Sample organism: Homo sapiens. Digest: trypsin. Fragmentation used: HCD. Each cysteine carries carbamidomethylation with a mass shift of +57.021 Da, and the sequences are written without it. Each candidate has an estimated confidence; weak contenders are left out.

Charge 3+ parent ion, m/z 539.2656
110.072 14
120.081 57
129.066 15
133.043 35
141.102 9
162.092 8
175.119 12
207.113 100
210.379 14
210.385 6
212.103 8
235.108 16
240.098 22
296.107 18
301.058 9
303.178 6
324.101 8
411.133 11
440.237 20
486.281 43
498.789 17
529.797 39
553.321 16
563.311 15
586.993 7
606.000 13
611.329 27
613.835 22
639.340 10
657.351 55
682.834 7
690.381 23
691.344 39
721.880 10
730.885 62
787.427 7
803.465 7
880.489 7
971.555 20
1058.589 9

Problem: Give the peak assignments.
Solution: 175.119: y1 +R, 303.178: y2 +Q, 440.237: y3 +H, 553.321: y4 +I, 690.381: y5 +H, 803.465: y6 +L, 971.555: y8 +PA, 486.281: y8^2, 1058.589: y9 +S, 529.797: y9^2, 611.329: y10^2 +Y, 691.344: y11^2 +C, 235.108: b2 +SF, 682.834: y11-NH3^2, 207.113: a2, 296.107: int(CY-CO), 324.101: int(CY), 411.133: int(CYS), 110.072: immonium H, 120.081: immonium F, 133.043: immonium C(cam)

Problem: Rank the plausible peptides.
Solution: SFCYSPALHIHQR, 99%

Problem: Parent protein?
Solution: Zinc finger protein 221 (ZNF221, Q9UK13), residues 206 to 218.

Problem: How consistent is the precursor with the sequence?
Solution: The error is +1.5 ppm, given a calculated m/z of 539.2648.

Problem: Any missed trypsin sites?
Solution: Zero missed sites.